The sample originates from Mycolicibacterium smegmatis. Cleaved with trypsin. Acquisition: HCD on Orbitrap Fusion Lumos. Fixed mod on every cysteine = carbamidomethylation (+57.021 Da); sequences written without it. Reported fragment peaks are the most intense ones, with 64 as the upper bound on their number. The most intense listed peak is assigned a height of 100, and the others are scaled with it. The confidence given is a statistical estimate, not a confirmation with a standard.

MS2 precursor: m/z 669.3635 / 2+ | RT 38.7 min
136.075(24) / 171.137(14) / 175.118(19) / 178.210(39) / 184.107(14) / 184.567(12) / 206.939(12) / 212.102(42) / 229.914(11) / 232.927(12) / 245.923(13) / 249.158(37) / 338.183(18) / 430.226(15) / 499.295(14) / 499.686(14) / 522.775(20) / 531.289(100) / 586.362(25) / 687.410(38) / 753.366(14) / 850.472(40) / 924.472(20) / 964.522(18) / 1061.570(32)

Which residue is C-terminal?
Arginine (R).

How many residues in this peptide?
Length: 11 residues.

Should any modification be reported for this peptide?
No reportable modification.

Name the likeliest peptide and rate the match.
LYPNYTQVIAR (99%)

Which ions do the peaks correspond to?
175.118 y1, 586.362 y5, 687.410 y6, 850.472 y7, 964.522 y8, 1061.570 y9, 531.289 y9++, 522.775 y9-NH3++, 249.158 a2, 184.107 PN-CO internal, 212.102 PN internal, 136.075 imm Y

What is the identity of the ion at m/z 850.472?
Ion y7 is the peak at m/z 850.472: the last 7 residues (YTQVIAR), charge 1+.

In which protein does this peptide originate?
TRAP transporter solute receptor, TAXI family (MSMEI_0955, I7F794), residues 177 to 187; the same sequence is also encoded elsewhere (other genes: 1).

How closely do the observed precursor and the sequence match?
Taking 669.3642 as the calculated m/z, the error equals -1.1 ppm.